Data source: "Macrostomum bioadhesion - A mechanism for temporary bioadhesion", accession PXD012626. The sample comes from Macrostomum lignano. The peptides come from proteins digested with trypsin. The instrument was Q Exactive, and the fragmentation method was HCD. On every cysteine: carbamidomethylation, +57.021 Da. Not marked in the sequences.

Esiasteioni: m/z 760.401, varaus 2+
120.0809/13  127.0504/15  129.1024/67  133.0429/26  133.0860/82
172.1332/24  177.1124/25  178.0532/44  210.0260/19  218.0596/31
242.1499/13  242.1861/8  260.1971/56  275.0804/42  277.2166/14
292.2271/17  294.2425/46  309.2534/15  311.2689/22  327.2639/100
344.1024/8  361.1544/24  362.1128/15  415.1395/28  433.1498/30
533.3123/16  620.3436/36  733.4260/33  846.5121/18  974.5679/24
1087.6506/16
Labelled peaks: 260.1971 -> y2, 533.3123 -> y4, 620.3436 -> y5, 733.4260 -> y6, 846.5121 -> y7, 974.5679 -> y8, 1087.6506 -> y9, 218.0596 -> b2, 275.0804 -> b3, 362.1128 -> b4, 433.1498 -> b5, 242.1861 -> y2-18, 344.1024 -> b4-18, 415.1395 -> b5-18, 133.0429 -> a1, 242.1499 -> internal-IQ, 361.1544 -> internal-LSC
Peptide candidates: {"CGGSAIQILSCIKL": "50%", "CGGSAIQIISCIKL": "50%"}
The I/L forms fit the peaks equally well.